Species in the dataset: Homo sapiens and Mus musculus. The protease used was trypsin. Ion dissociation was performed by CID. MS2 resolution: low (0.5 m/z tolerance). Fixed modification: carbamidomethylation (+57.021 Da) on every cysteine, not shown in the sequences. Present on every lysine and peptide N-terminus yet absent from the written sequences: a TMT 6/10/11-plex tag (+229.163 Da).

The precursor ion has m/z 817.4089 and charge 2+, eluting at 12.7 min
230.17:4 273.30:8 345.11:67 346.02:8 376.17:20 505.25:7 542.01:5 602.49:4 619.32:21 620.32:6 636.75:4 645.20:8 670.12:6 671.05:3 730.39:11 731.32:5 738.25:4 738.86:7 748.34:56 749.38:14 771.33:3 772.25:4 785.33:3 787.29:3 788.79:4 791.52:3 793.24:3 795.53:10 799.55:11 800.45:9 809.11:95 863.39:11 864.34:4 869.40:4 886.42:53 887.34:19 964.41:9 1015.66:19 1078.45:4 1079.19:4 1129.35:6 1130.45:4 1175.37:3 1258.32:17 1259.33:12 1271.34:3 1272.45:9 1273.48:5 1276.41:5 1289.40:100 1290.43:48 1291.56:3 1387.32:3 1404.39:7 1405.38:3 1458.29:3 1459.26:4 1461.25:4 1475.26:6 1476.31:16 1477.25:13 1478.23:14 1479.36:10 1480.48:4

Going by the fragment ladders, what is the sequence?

The precursor at m/z 817.4089, charge 2+, has a neutral mass of 1632.803 Da.

y ladder, starting at 19.018 for water plus a proton, read from the C-terminus:
y1 376.17: +357.15 = K(+229.16)
y2 505.25: +129.08 = E
y3 619.32: +114.07 = N
y4 748.34: +129.02 = E
y5 863.39: +115.05 = D
y6 964.41: +101.02 = T
y7 1078.45: +114.04 = N
y9 1289.40: +210.95 = a gap, perhaps N + P
Between the last y ion and the whole peptide (MH+): 344.41 = D with the terminal +229.16

Starting from a proton (1.007), the b series reads from the N-terminus:
b1 345.11: +344.10 = D with the terminal +229.16
b ion 771.33: +426.22 = a gap that this step does not resolve
b ion 886.42: +115.09 = D
b ion 1129.35: +242.93 = a gap, perhaps D + Q, or E + N, or G + W, or R + S
Delta mass, final b ion to full peptide (MH+ minus water): 486.45 = a gap, perhaps E + K(+229.16)

These singly charged ions give only part of the sequence: D(210.95 Da)NTDENEK.

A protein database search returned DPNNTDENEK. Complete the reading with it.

PN weighs 211.096, for the gap of 210.95.
The peptide's calculated mass is 1632.800 Da.

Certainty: secure
Peak annotations: 345.11 is b1+, 376.17 is y1+, 505.25 is y2+, 619.32 is y3+, 620.32 is y3+ M+1, 645.20 is y9++, 730.39 is y4-H2O+, 748.34 is y4+, 749.38 is y4+ M+1, 771.33 is b5+, 863.39 is y5+, 864.34 is y5+ M+1, 869.40 is b6-NH3+, 886.42 is b6+, 887.34 is b6+ M+1, 964.41 is y6+, 1078.45 is y7+, 1129.35 is b8+, 1130.45 is b8+ M+1, 1272.45 is y9-NH3+, 1273.48 is y9-NH3+ M+1, 1289.40 is y9+, 1290.43 is y9+ M+1